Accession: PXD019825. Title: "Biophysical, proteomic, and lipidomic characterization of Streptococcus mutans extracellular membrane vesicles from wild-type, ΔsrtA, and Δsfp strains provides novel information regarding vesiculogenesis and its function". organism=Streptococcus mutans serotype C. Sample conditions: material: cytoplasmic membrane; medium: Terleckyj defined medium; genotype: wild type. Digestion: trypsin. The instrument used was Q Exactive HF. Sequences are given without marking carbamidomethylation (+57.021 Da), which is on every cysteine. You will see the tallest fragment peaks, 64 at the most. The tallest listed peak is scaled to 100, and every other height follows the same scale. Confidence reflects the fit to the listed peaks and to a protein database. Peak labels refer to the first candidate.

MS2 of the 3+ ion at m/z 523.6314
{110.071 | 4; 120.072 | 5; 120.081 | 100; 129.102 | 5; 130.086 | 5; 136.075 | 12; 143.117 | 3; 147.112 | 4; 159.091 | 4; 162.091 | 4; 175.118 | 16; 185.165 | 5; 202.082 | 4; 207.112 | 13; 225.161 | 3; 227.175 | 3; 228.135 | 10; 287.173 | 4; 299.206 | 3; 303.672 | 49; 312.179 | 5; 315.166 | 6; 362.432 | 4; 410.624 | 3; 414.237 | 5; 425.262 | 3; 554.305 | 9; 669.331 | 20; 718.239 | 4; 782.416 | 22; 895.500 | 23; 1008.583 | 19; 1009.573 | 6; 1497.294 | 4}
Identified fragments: 110.07 is imm H; 120.08 is imm F; 175.12 is y1; 202.08 is internal SGG; 207.11 is a2; 227.18 is internal LL; 228.14 is internal GGL; 312.18 is y2; 315.17 is internal SGGL; 425.26 is y3; 554.31 is y4; 669.33 is y5; 782.42 is y6; 895.50 is y7; 1008.58 is y8
Candidates:
1) FSGGLVLLLDEIHR - very high
Mods: none
Calculated monoisotopic mass: 1567.8722 Da
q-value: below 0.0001
Observed mass: 1567.872 Da
Order not fixed by the main ion series: F1-V6